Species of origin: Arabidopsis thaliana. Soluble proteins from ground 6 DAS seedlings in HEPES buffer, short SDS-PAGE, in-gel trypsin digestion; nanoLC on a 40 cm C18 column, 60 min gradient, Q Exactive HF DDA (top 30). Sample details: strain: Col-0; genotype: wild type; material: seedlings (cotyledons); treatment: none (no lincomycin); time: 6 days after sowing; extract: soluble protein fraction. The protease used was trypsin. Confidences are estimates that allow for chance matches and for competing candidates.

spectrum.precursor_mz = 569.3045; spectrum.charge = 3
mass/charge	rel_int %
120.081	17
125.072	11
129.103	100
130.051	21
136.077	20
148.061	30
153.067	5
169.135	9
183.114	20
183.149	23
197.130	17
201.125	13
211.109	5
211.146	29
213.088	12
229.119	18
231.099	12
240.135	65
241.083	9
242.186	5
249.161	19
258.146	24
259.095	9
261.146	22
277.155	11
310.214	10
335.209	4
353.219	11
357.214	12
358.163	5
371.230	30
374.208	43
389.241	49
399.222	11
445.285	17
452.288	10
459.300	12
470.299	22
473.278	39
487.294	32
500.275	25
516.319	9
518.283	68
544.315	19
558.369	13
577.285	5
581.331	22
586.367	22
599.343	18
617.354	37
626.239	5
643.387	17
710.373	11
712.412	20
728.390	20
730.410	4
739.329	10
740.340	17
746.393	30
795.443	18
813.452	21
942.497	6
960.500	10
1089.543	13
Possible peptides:
* VPLYIGSTEEVEKLE, fairly high
Formula: C77H124N16O27 | Precursor mass error: +5.6 ppm | Order not fixed by the main ion series: V1-P2, T8-E9
Assignments: 130.051: y1-H2O; 136.077: immonium Y; 148.061: y1; 169.135: a2; 183.149: internal-PL-CO; 197.130: b2; 201.125: internal-EV-CO; 211.109: internal-EV-H2O; 211.146: internal-PL; 213.088: internal-TE-H2O; 229.119: internal-EV; 231.099: internal-TE; 240.135: internal-EK-H2O; 241.083: internal-EE-H2O; 242.186: internal-KL; 249.161: internal-LY-CO; 258.146: internal-EK; 259.095: internal-EE; 261.146: y2; 277.155: internal-LY; 310.214: b3; 357.214: internal-VEK; 358.163: internal-EEV; 371.230: y3-H2O; 374.208: internal-PLY; 389.241: y3; 445.285: a4; 470.299: internal-VEKL; 473.278: b4; 487.294: internal-PLYI; 500.275: y4-H2O; 518.283: y4; 544.315: internal-PLYIG; 558.369: a5; 586.367: b5; 599.343: y5-H2O; 617.354: y5; 643.387: b6; 712.412: b7-H2O; 728.390: y6-H2O; 730.410: b7; 746.393: y6; 813.452: b8-H2O; 942.497: b9-H2O; 960.500: b9; 1089.543: b10